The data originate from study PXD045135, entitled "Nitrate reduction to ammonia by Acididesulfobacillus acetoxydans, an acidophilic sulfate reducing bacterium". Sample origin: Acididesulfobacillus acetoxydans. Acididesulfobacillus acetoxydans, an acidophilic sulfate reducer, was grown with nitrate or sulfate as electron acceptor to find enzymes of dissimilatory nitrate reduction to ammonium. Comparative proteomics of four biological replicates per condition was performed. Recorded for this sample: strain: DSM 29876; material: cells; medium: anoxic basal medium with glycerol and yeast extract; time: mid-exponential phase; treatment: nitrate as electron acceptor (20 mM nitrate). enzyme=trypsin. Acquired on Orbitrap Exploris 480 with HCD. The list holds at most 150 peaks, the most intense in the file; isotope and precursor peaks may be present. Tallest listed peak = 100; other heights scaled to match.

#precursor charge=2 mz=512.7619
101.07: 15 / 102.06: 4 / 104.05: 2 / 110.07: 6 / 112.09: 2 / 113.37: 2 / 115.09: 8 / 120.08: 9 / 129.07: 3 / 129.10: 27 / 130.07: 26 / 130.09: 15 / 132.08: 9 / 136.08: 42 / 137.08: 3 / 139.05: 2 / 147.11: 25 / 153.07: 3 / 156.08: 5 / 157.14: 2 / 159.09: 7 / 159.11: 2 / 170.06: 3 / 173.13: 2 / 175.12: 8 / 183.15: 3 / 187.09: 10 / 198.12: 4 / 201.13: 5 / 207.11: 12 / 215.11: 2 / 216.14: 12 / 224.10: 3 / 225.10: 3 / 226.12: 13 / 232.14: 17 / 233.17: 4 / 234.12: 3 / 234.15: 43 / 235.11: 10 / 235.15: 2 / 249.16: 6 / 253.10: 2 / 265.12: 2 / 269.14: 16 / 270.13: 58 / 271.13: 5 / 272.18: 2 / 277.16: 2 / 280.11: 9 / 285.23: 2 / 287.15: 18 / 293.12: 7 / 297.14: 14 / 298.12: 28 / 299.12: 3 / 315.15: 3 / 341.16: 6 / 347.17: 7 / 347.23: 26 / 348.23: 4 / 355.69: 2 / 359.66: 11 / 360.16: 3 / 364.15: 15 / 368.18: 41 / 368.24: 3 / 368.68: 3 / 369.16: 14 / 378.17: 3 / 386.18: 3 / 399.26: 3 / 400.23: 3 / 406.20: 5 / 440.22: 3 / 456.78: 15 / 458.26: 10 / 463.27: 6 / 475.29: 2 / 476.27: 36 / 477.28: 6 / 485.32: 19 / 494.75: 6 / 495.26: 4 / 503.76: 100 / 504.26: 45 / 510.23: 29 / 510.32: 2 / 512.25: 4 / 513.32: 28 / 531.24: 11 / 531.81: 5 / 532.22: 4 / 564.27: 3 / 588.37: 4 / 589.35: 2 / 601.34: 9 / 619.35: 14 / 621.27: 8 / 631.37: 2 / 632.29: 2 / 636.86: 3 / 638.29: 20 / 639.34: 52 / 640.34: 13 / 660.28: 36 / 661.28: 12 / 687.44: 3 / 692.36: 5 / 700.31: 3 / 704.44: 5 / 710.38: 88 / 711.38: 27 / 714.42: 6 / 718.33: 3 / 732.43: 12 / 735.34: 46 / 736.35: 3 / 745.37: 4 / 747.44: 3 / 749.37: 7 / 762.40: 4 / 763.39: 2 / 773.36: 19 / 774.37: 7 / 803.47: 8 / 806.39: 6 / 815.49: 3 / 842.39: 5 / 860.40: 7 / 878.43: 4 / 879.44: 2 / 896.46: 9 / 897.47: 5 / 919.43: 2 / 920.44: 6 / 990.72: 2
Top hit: QWAYELSK
Est. probability: 99%
Modified residues: none; Formula: C48H69N11O14; Calculated mass: 1023.5025 Da; Error: +6.5 ppm; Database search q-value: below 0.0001; Protein: succinate dehydrogenase (DEACI_2531, A0A8S0WZ93); Residues: 147-154; Precursor neutral mass: 1023.509 Da; Order taken from the database: none
Ions assigned: 101.07 a1; 102.06 imm E; 129.10 y1-H2O; 130.09 y1-NH3; 136.08 imm Y; 137.08 imm Y iso1; 147.11 y1; 159.09 imm W; 173.13 LS-CO internal; 201.13 LS internal; 207.11 AY-CO internal; 216.14 y2-H2O; 234.15 y2; 235.11 AY internal; 235.15 y2 iso1; 265.12 YE-CO internal; 287.15 a2; 293.12 YE internal; 297.14 b2-H2O; 298.12 b2-NH3; 299.12 b2-NH3 iso1; 315.15 b2; 347.23 y3; 348.23 y3 iso1; 355.69 y6^2; 364.15 AYE internal; 368.18 b3-H2O; 369.16 b3-NH3; 386.18 b3; 406.20 YEL internal; 440.22 y7-NH3^2; 458.26 y4-H2O; 476.27 y4; 477.28 y4 iso1; 503.76 precursor-H2O^2; 504.26 precursor-H2O^2 iso1; 531.24 b4-H2O; 532.22 b4-NH3; 639.34 y5; 640.34 y5 iso1; 660.28 b5-H2O; 661.28 b5-H2O iso1; 692.36 y6-H2O; 710.38 y6; 711.38 y6 iso1; 773.36 b6-H2O; 774.37 b6-H2O iso1; 860.40 b7-H2O; 896.46 y7
Probably mixed in: KLFETIAPQYDGR [z=3] - 175.12 y1; 232.14 y2; 347.17 y3; 510.23 y4; 619.35 b5; 638.29 y5; 732.43 b6; 735.34 y6; 803.47 b7; 806.39 y7